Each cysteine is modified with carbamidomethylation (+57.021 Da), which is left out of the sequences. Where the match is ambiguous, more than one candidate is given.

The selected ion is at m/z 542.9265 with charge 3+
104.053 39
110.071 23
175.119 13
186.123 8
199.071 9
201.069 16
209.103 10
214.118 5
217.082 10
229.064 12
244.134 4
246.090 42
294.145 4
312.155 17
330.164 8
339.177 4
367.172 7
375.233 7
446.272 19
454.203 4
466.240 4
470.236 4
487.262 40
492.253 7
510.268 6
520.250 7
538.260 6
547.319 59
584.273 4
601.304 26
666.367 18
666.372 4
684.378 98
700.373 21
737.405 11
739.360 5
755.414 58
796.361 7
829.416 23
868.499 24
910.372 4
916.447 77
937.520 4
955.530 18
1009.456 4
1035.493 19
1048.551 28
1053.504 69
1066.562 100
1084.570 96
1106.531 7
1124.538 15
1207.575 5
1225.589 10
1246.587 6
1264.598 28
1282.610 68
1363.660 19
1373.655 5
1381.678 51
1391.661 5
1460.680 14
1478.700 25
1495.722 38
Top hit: MNVGTAHSEVNPNTR, 99%
Theoretical neutral mass: 1625.7580 Da
Precursor error: -0.2 ppm
Share of listed intensity explained: 51%
Cleavages seen: 12 of 14
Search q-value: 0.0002
Observed mass: 1625.758 Da
Labelled peaks:
immonium M: 104.053
immonium H: 110.071
y1+: 175.119
internal-NV-CO: 186.123
internal-AH: 209.103
internal-NV: 214.118
b2-NH3+: 229.064
y4++: 244.134
b2+: 246.090
internal-GTAH: 367.172
y4-NH3+: 470.236
y4+: 487.262
y5-NH3+: 584.273
y5+: 601.304
y6+: 700.373
y14-H2O++: 739.360
y7+: 829.416
b9-NH3+: 910.372
y8+: 916.447
y9-H2O+: 1035.493
y9+: 1053.504
y10-H2O+: 1106.531
y10+: 1124.538
y11-H2O+: 1207.575
y11+: 1225.589
y12-H2O+: 1264.598
y12+: 1282.610
y13-H2O+: 1363.660
y13+: 1381.678
y14-NH3+: 1478.700
y14+: 1495.722
Probable co-eluting peptide: ESLAHTASLR/2 at m/z 542.79, with b2+ 217.082, b3+ 330.164, y3+ 375.233, y4+ 446.272, b5+ 538.260, y5+ 547.319, y6+ 684.378, y7+ 755.414, y8+ 868.499, y9+ 955.530

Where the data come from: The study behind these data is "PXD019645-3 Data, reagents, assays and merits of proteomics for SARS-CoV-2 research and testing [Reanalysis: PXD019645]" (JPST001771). The study provides deep proteomes of cell line models used in SARS-CoV-2 research (Calu-3, Caco-2, ACE2-transfected A549, Vero E6) and follows proteome changes upon SARS-CoV-2 infection of Vero E6 cells. It also builds spectral libraries for DIA and PRM assays of viral proteins. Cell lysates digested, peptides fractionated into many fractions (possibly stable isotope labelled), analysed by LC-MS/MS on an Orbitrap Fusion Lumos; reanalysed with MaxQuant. Digestion protease: trypsin. These spectra were measured on Orbitrap Fusion Lumos.